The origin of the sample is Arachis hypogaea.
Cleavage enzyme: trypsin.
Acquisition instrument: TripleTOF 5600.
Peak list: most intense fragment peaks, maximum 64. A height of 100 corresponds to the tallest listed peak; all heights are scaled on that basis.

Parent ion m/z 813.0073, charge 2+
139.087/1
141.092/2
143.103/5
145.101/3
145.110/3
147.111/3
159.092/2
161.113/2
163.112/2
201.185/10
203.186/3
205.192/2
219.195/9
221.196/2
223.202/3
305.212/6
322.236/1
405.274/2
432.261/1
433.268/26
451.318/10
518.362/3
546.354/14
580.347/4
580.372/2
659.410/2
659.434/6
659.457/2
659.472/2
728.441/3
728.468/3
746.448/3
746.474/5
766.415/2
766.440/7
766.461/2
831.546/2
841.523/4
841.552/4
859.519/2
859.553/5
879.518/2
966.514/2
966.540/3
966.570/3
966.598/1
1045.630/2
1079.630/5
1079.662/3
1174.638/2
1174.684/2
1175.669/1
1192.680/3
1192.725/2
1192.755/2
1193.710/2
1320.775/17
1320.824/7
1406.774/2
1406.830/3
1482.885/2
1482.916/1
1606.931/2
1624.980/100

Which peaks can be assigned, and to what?
159.092	Imm-W
305.212	whole tag
405.274	a1
433.268	b1
451.318	y1
518.362	a2
546.354	b2
580.372	y2
659.434	b3
728.468	b4-H2O
746.474	b4
766.440	y3
841.552	b5-H2O
859.553	b5
879.518	y4
966.570	y5
1045.630	b6
1079.630	y6
1174.684	b7
1192.725	y7
1624.980	parent

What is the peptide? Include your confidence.
* (+304.21)-QILSIWEK(+304.21), 0.99